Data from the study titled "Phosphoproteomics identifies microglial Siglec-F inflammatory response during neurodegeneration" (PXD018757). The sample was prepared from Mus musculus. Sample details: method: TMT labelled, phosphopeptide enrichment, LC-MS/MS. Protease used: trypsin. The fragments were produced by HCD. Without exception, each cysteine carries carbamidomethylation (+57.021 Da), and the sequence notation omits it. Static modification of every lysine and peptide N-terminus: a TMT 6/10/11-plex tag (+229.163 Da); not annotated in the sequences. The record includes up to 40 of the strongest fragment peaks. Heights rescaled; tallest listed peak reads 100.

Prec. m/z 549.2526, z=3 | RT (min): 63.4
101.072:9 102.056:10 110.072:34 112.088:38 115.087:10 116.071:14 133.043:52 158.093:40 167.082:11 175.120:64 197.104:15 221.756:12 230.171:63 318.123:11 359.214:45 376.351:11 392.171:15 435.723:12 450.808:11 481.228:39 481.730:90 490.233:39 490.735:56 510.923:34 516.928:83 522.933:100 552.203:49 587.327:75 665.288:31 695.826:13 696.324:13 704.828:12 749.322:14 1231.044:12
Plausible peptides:
1. ELDGRT[Phospho]LCGCR	99%
Calculated monoisotopic mass: 1644.7316 Da
Explained intensity: 47%
Protein: Serine/arginine-rich splicing factor 3 (Srsf3, P84104)
Protein positions: 65-75
Protein's organism: Mus musculus
Neutral mass: 1644.736 Da
Identified fragments:
y1+	175.120
y3+	392.171
y4+	552.203
y5+	665.288
b1+	359.214
b3+	587.327
y1-NH3+	158.093
y2-NH3+	318.123
y8-H3PO4++	481.228
immonium E	102.056
immonium R-NH3	112.088
immonium C(cam)	133.043
intact tag	230.171